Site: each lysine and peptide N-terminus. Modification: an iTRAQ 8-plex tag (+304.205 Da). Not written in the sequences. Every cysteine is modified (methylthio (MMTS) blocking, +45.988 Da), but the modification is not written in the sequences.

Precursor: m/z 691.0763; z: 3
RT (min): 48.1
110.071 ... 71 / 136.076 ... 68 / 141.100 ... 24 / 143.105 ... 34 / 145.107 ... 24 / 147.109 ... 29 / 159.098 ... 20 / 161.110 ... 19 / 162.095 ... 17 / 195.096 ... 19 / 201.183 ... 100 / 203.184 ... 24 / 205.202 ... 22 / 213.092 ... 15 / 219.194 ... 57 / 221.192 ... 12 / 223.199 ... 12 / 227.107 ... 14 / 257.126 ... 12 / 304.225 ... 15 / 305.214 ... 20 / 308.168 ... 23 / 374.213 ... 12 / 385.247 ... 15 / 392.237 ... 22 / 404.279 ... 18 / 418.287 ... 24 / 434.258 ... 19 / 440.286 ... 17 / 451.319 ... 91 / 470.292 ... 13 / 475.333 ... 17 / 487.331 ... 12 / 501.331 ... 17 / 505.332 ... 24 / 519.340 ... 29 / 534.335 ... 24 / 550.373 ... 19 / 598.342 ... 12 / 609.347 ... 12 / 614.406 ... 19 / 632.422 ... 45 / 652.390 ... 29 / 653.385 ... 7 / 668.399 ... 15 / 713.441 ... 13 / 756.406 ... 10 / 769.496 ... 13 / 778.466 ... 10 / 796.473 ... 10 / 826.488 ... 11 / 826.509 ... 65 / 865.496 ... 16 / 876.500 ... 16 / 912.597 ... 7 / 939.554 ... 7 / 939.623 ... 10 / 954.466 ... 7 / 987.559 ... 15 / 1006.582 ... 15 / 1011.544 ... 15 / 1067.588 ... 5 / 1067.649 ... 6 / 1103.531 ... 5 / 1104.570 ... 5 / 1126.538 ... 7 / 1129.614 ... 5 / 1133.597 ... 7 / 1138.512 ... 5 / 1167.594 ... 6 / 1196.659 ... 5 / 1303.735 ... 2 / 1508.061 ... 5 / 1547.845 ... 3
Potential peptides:
- LTLHGLQQYYVK | very strong, 99%
Precursor mass error: -0.8 ppm
Explained intensity: 37%
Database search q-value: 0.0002
Measured neutral mass: 2070.207 Da
Order taken from the database: L1-T2, Y10-V11
Ions assigned: y1 at 451.32, y3 at 713.44, y4 at 876.50, b2 at 519.34, b3 at 632.42, b4 at 769.50, b4++ at 385.25, b5 at 826.51, b6++ at 470.29, b7 at 1067.65, b7++ at 534.34, y5-NH3 at 987.56, b2-H2O at 501.33, b3-H2O at 614.41, imm H at 110.07, imm Y at 136.08, cleaved tag at 305.21

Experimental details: Species: Homo sapiens. Recorded for this sample: strain: Calu-3; material: cells. Digestion protease: trypsin. Instrument of acquisition: TripleTOF 5600.